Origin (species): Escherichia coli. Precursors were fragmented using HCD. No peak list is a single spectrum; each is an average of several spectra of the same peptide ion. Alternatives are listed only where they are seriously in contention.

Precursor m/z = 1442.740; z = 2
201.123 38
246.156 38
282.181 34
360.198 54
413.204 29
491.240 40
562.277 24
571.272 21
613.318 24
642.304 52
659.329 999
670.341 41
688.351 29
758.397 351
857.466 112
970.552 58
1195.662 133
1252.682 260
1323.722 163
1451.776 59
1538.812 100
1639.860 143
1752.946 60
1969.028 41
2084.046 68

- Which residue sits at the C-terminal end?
  Arginine, i.e. R.

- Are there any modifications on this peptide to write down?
  Nope.

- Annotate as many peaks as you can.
  246.156 -> y2 +AR, 360.198 -> y3 +N, 491.240 -> y4 +M, 562.277 -> y5 +A, 659.329 -> y6 +P, 758.397 -> y7 +V, 857.466 -> y8 +V, 970.552 -> y9 +L, 1195.662 -> y11 +PQ, 1252.682 -> y12 +G, 1323.722 -> y13 +A, 1451.776 -> y14 +Q, 1538.812 -> y15 +S, 1639.860 -> y16 +T, 1752.946 -> y17 +I, 1969.028 -> y19 +SE, 2084.046 -> y20 +D, 201.123 -> b2 +VT, 688.351 -> b7, 642.304 -> y6-NH3, 282.181 -> b3-H2O, 613.318 -> b6-H2O, 670.341 -> b7-H2O

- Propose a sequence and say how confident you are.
  VTVETTGIDSEITSQAGPQLVVPAMNAR (confidence 99%)